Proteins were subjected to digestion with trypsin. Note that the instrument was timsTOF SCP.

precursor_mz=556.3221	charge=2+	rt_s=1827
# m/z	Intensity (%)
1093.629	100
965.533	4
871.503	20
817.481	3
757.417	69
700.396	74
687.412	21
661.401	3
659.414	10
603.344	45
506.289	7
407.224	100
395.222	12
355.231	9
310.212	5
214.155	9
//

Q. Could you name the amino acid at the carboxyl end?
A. Lysine, written K.

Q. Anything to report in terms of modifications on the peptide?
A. No.

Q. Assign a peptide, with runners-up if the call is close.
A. QLIGPPVPYK, 99%

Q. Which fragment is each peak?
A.
ion	m/z
y3	407.224
y6	700.396
y7	757.417
y5	603.344
b7-H2O	687.412
b4-NH3	395.222
b3	355.231
a2	214.155
y4	506.289
b9	965.533

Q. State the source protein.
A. Laccase BP76 (A0A0S3AND7), residues 264 to 273.